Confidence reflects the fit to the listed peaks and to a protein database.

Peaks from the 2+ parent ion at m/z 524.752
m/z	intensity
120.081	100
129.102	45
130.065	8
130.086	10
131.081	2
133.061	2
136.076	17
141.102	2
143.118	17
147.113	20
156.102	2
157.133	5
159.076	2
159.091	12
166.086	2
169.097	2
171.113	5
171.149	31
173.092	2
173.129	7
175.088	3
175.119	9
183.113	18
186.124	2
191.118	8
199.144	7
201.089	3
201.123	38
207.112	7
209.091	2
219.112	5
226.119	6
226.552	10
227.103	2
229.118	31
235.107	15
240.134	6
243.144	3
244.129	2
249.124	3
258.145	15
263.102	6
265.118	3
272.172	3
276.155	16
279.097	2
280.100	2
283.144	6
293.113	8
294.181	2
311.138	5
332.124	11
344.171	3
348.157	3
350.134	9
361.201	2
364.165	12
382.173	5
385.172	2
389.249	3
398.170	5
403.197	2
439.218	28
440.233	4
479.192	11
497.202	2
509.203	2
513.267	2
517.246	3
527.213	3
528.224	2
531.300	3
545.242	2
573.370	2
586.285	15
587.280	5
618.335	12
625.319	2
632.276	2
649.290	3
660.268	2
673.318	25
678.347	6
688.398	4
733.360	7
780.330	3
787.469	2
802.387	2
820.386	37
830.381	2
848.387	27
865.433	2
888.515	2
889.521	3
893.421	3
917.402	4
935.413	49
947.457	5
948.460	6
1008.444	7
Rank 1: IDFSFYEK
How sure: 0.99
Formula: C51H69N9O15; Theoretical neutral mass: 1047.4913 Da; Matched intensity: 61%; Bonds covered: 7 of 7; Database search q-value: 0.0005; Source protein: DNA repair protein RecN (Ferpe_1128, H9UCI6); Species: Fervidobacterium pennivorans; Order taken from the database: none
Peak identities:
* 120.081 = imm. F
* 129.102 = y_1-18
* 130.086 = y_1-17
* 136.076 = imm. Y
* 147.113 = y_1
* 201.123 = a_2
* 207.112 = internal FS-28
* 229.118 = b_2
* 235.107 = internal FS
* 258.145 = y_2-18
* 263.102 = internal DF
* 265.118 = internal YE-28
* 276.155 = y_2
* 283.144 = internal FY-28
* 293.113 = internal YE
* 311.138 = internal FY
* 332.124 = internal DFS-18
* 350.134 = internal DFS
* 364.165 = internal FSF-18
* 382.173 = internal FSF
* 398.170 = internal SFY
* 439.218 = y_3
* 497.202 = internal DFSF
* 527.213 = internal SFYE
* 545.242 = internal FSFY
* 586.285 = y_4
* 673.318 = y_5
* 820.386 = y_6
* 917.402 = y_7-18
* 935.413 = y_7
Another precursor seems to contribute: FAEFWTVDAINKK, 3+, precursor 523.61. Ions: b_2 219.112, b_3 348.157, y_3 389.249, y_5 573.370, y_6 688.398, y_7 787.469, y_8 888.515

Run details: Derived from Fervidobacterium pennivorans DSM 9078. Recorded for this sample: strain: DSM 9078; genome: CP003260. Cleavage enzyme: trypsin. The instrument was Orbitrap Exploris 480.